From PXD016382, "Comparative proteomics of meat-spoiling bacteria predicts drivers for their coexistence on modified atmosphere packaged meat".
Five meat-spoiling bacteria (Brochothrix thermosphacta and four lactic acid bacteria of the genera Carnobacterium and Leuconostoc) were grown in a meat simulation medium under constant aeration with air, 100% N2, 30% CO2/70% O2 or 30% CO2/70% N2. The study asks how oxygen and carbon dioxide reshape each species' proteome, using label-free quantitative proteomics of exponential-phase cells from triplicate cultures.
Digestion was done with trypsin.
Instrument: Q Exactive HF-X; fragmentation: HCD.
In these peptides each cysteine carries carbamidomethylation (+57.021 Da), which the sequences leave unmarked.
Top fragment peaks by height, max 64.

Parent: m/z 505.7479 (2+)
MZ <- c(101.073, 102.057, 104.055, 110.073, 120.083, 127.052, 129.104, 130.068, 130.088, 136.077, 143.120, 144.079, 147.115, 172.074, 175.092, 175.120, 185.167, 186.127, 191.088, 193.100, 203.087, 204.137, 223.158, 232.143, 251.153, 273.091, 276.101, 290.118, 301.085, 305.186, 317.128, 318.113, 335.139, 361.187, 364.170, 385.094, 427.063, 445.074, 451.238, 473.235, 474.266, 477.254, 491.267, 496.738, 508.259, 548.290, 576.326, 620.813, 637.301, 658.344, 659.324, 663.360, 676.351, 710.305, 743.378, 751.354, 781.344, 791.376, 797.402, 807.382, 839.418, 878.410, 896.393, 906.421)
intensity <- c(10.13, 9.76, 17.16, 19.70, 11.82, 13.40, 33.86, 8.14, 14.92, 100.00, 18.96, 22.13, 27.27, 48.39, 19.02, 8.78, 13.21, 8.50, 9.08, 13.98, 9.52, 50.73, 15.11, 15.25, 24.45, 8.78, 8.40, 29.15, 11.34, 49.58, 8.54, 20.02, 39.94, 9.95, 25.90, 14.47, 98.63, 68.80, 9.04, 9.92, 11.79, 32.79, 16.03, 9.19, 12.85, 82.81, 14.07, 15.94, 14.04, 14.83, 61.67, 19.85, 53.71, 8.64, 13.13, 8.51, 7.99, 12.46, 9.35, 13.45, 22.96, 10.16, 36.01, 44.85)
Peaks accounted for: 147.115 y1 +K, 204.137 y2 +G, 305.186 y3 +T, 491.267 y4 +W, 548.290 y5 +G, 676.351 y6 +Q, 839.418 y7 +Y, 172.074 b2 +NG, 335.139 b3 +Y, 129.104 y1-18, 130.088 y1-17, 186.127 y2-18, 658.344 y6-18, 659.324 y6-17, 317.128 b3-18, 318.113 b3-17, 144.079 a2, 496.738 precursor-18^2, 101.073 immonium Q, 136.077 immonium Y
Peptide call: NGYQGWTGK (highly likely, 90%)
PTMs: none | Formula: C45H63N13O14 | Monoisotopic mass: 1009.4617 Da | Error: +19.3 ppm | Explained intensity: 46% | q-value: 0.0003 | Source protein: Rhodanese-like domain-containing protein (RAK27_06245, A0AAW9JP61) | Protein positions: 120-128 | Precursor neutral mass: 1009.481 Da | Residues the ladder does not order: N1-G2
Another precursor seems to contribute: HLAEGENTSVLCGK, charge 3, m/z 505.59; its peaks: 251.153 b2, 364.170 y3, 451.238 b4, 477.254 y4, 508.259 b5, 576.326 y5, 637.301 b6, 663.360 y6